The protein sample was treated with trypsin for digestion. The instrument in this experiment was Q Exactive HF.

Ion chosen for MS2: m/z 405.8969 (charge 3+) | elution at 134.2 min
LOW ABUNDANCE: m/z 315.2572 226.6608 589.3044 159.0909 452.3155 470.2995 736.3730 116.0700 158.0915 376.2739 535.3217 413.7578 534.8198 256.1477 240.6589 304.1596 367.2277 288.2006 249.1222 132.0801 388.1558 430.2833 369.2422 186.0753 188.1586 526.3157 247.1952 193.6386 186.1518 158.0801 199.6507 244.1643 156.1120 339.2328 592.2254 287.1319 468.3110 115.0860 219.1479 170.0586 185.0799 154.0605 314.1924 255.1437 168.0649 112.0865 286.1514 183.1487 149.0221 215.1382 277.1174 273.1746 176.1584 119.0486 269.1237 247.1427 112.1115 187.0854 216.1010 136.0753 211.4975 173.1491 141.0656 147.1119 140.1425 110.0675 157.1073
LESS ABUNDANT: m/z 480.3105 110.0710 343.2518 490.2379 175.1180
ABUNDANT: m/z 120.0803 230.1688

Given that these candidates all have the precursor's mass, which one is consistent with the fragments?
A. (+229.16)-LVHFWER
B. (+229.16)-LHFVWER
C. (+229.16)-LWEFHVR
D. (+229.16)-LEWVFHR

Best fit: B
How many b and y ions match? 4 for A, 9 for B, 2 for C and 2 for D.

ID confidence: confident
Annotated peaks:
  175.1180 y1
  304.1596 y2
  490.2379 y3
  589.3044 y4
  736.3730 y5
  343.2518 b1
  480.3105 b2
  240.6589 b2^2
  314.1924 b3^2
  157.1073 y1-18
  158.0915 y1-17
  286.1514 y2-18
  287.1319 y2-17
  315.2572 a1
  452.3155 a2
  219.1479 int. FV-28
  247.1427 int. FV
  110.0710 imm(H)
  112.0865 imm(R-17)
  120.0803 imm(F)
  159.0909 imm(W)
  230.1688 whole tag